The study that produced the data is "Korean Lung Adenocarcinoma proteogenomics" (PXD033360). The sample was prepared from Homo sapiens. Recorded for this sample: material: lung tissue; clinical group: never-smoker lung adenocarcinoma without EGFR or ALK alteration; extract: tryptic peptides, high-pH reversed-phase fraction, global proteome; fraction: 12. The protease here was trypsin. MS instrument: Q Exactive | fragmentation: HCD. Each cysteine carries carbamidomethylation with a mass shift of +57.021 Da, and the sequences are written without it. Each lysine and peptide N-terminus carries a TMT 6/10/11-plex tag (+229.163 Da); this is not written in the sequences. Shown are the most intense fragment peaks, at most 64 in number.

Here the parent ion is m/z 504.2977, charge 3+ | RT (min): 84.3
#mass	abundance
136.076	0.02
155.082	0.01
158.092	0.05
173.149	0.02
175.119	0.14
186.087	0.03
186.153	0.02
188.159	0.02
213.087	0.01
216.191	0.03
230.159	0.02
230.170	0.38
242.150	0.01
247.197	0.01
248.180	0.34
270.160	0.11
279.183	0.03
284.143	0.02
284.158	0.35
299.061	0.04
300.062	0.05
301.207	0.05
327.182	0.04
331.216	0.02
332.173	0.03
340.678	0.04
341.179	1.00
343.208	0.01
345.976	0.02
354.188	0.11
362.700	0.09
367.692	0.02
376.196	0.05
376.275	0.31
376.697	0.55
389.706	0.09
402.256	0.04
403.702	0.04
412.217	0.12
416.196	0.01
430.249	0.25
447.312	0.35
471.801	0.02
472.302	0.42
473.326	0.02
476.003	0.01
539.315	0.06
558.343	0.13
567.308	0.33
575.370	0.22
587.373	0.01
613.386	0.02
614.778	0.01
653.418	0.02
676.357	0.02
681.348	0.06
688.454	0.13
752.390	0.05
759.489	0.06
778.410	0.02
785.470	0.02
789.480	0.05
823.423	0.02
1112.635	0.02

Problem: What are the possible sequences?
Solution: AEHNAALQAK [very high, 99%]

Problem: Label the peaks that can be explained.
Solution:
158.092: int. NA-28
186.087: int. NA
230.170: whole tag
242.150: int. LQ
284.158: b3^2+
301.207: b1
332.173: b4-18^2+
341.179: b4^2+
367.692: b5-18^2+
376.275: y1
376.697: b5^2+
402.256: a2
403.702: b6-17^2+
412.217: b6^2+
430.249: b2
447.312: y2
539.315: a3
558.343: y3-17
567.308: b3
575.370: y3
681.348: b4
688.454: y4
752.390: b5
759.489: y5
823.423: b6

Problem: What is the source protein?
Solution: Xyloside xylosyltransferase 1 (XXYLT1, Q8NBI6), residues 108 to 117.

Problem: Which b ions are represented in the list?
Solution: b1, b2, b3, b4, b5 and b6.

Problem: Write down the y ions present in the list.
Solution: y1, y2, y3, y4 and y5.